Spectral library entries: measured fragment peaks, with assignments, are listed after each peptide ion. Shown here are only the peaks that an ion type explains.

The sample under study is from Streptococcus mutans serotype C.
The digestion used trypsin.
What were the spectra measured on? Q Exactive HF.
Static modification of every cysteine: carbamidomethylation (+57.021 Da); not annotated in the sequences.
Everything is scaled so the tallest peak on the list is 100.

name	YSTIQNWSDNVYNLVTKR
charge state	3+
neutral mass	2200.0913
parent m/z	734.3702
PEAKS
159.091 = 30 "Imm-W"
175.119 = 33 "y1"
187.143 = 40 "TI-CO internal"
189.086 = 3 "ST internal"
197.128 = 7 "TI-H2O internal"
200.139 = 4 "NL-CO internal"
215.138 = 15 "TI internal"
223.107 = 36 "a2"
228.135 = 4 "NL internal"
230.150 = 3 "TK internal"
233.091 = 32 "b2-H2O"
242.150 = 15 "IQ internal"
243.108 = 14 "QN internal"
251.102 = 21 "b2"
273.134 = 21 "NW-CO internal"
278.113 = 5 "YN internal"
301.129 = 9 "NW internal"
303.212 = 9 "y2"
317.106 = 3 "SDN internal"
334.138 = 67 "b3-H2O"
352.149 = 8 "b3"
356.191 = 4 "IQN internal"
391.198 = 3 "YNL internal"
404.260 = 35 "y3"
429.187 = 4 "QNW internal"
447.218 = 5 "b4-H2O"
503.187 = 4 "NWSD internal"
503.327 = 34 "y4"
611.327 = 5 "y10^2+"
616.413 = 24 "y5"
654.847 = 15 "y11^2+"
689.330 = 14 "b6-H2O"
713.431 = 9 "y6-NH3"
730.458 = 54 "y6"
747.886 = 17 "y12^2+"
796.391 = 8 "y13-NH3^2+"
804.907 = 20 "y13^2+"
805.410 = 22 "y13^2+ iso1"
859.935 = 26 "y14-H2O^2+"
860.429 = 37 "y14-NH3^2+"
868.932 = 13 "y14^2+"
876.491 = 13 "y7-NH3"
893.520 = 100 "y7"
925.474 = 9 "y15^2+"
967.481 = 11 "y16-NH3^2+"
976.000 = 5 "y16^2+"
992.590 = 20 "y8"
1010.998 = 3 "y17-NH3^2+"
1019.514 = 3 "y17^2+"
1089.592 = 3 "y9-NH3"
1106.632 = 33 "y9"
1221.656 = 27 "y10"
1308.687 = 78 "y11"
1477.721 = 4 "y12-NH3"
1494.759 = 23 "y12"
1608.818 = 18 "y13"
Conf.: 0.99

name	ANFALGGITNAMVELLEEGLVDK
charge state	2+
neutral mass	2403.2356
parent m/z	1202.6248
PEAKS
186.088 = 71 "b2"
215.104 = 24 "VD internal"
262.141 = 13 "y2"
333.155 = 100 "b3"
387.165 = 17 "b4-NH3"
404.193 = 49 "b4"
531.314 = 47 "y5"
660.356 = 25 "y6"
789.401 = 26 "y7"
902.481 = 47 "y8"
1015.557 = 50 "y9"
1144.608 = 27 "y10"
1374.703 = 44 "y12"
1445.746 = 27 "y13"
1559.793 = 22 "y14"
1660.822 = 78 "y15"
Conf.: 0.99

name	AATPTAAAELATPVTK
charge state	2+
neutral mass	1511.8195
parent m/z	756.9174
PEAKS
115.087 = 7 "a2"
129.103 = 17 "y1-H2O"
143.082 = 21 "b2"
171.113 = 15 "TP-CO internal"
173.093 = 7 "AT internal"
181.098 = 17 "TP-H2O internal"
199.108 = 32 "TP internal"
226.120 = 5 "b3-H2O"
244.129 = 20 "b3"
248.160 = 26 "y2"
252.135 = 20 "ATP-H2O internal"
270.145 = 25 "ATP internal"
341.183 = 20 "b4"
444.281 = 100 "y4"
495.256 = 18 "b6-H2O"
545.327 = 24 "y5"
616.366 = 20 "y6"
635.356 = 18 "y13^2+"
729.455 = 31 "y7"
858.488 = 27 "y8"
929.535 = 47 "y9"
1000.570 = 35 "y10"
1071.608 = 32 "y11"
1172.640 = 18 "y12"
1269.699 = 28 "y13"
Conf.: 0.99

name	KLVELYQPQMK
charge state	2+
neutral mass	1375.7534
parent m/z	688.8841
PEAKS
101.107 = 5 "a1"
129.102 = 100 "y1-H2O"
130.086 = 5 "y1-NH3"
136.075 = 13 "Imm-Y"
147.113 = 6 "y1"
224.175 = 6 "b2-H2O"
226.119 = 25 "QP internal"
242.187 = 4 "b2"
278.153 = 16 "y2"
292.131 = 4 "YQ internal"
341.256 = 5 "b3"
342.201 = 8 "LVE internal"
503.263 = 82 "y4"
583.384 = 4 "b5"
614.296 = 7 "y5-NH3"
631.327 = 5 "y5"
794.388 = 19 "y6"
874.496 = 16 "b7"
907.469 = 7 "y7"
1018.515 = 19 "y8-H2O"
1036.519 = 24 "y8"
1135.580 = 32 "y9"
1248.663 = 6 "y10"
Conf.: 0.99